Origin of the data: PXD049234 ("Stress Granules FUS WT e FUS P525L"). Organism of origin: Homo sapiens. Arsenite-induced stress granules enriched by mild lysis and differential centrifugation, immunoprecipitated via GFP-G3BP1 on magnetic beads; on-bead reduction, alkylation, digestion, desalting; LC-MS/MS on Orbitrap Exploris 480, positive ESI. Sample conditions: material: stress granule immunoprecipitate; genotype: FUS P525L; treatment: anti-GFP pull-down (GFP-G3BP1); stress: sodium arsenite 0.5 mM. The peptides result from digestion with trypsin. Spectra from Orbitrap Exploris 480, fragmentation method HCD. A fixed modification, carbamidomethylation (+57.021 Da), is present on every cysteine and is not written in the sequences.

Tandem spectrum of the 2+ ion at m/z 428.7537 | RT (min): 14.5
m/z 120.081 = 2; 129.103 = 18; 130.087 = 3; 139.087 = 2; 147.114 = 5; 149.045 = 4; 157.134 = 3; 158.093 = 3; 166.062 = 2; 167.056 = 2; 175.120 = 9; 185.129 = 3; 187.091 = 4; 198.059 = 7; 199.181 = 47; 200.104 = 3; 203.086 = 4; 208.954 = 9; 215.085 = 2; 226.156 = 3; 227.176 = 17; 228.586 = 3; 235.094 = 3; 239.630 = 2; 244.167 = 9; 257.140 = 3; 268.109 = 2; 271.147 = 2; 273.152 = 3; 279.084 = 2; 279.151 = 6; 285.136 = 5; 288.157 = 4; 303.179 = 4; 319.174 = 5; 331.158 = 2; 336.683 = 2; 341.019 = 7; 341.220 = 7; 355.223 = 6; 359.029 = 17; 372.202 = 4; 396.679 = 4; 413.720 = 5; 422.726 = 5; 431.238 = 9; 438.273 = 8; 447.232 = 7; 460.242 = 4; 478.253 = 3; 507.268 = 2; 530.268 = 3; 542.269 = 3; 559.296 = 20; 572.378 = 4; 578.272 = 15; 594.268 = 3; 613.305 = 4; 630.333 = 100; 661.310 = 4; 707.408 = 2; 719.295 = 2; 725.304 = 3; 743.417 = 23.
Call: LLAQQQR [high, 99%]
Mods: none
Calculated monoisotopic mass: 855.4926 Da
Share of listed intensity explained: 51%
Bonds covered: 6 of 6
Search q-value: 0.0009
Taxon: Homo sapiens
Order not fixed by the main ion series: none
Ion assignments: LA-28 internal 157.134, y1-17 158.093, y1 175.120, LA internal 185.129, a2 199.181, AQ internal 200.104, b2 227.176, y2 303.179, y3 431.238, y4-17 542.269, y4 559.296, y5-17 613.305, y5 630.333, y6 743.417
Apparently also in the isolation window: MM(+15.99)MQSGR, charge 2, m/z 428.68; its peaks: b2 279.084, y3 319.174, y4 447.232, y5 578.272, y6 725.304